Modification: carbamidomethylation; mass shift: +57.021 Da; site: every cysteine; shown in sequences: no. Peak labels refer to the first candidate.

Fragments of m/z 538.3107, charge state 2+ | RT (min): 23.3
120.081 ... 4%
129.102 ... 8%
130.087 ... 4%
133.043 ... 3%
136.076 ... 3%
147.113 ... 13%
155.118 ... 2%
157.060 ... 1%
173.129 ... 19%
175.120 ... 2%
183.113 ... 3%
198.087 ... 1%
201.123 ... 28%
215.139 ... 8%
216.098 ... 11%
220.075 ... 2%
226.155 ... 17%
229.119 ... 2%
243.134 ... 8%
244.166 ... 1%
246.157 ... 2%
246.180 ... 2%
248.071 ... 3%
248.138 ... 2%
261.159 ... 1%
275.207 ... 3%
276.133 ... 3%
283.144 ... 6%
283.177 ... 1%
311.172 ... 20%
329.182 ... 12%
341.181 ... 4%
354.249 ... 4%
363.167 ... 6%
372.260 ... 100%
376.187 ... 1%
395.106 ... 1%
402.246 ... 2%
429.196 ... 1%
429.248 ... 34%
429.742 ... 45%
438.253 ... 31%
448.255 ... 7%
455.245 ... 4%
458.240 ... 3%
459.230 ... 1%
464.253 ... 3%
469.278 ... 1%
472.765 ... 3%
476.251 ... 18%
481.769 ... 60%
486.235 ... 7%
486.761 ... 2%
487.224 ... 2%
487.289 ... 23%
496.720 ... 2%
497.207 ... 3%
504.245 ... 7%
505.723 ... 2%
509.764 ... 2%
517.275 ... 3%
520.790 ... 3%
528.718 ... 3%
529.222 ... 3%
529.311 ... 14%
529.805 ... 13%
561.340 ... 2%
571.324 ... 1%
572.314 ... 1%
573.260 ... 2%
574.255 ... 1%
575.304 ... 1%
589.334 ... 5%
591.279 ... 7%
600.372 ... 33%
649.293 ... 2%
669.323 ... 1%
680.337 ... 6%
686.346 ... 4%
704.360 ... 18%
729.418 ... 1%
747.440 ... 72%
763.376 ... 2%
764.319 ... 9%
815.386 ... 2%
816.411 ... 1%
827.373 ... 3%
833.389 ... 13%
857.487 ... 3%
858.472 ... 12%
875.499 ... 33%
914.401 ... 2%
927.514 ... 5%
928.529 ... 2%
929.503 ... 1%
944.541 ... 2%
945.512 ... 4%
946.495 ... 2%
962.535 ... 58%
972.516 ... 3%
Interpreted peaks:
  147.113 y1
  275.207 y2
  372.260 y3
  487.289 y4
  600.372 y5
  747.440 y6
  875.499 y7
  438.253 y7++
  962.535 y8
  481.769 y8++
  201.123 b2
  329.182 b3
  476.251 b4
  589.334 b5
  704.360 b6
  929.503 b8
  129.102 y1-H2O
  130.087 y1-NH3
  354.249 y3-H2O
  469.278 y4-H2O
  857.487 y7-H2O
  858.472 y7-NH3
  429.248 y7-H2O++
  429.742 y7-NH3++
  945.512 y8-NH3
  472.765 y8-H2O++
  183.113 b2-H2O
  311.172 b3-H2O
  458.240 b4-H2O
  571.324 b5-H2O
  572.314 b5-NH3
  686.346 b6-H2O
  173.129 a2
  448.255 a4
  561.340 a5
  529.311 precursor-H2O++
  198.087 int(SQ-H2O)
  216.098 int(SQ)
  226.155 int(PK)
  229.119 int(ID)
  248.138 int(QF-CO)
  261.159 int(FI)
  276.133 int(QF)
  341.181 int(DPK)
  363.167 int(SQF)
  376.187 int(FID)
  504.245 int(QFID)
  120.081 imm. F
Best candidate: ISQFIDPKK
Posterior probability: 99%
Modifications: none
Molecular formula: C50H82N12O14
Calculated monoisotopic mass: 1074.6073 Da
Backbone bonds with an ion: 8 of 8
Stretches of unproven order: none

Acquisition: The sample: run type: standard. Frag. method: HCD. Origin: chemical peptide synthesis.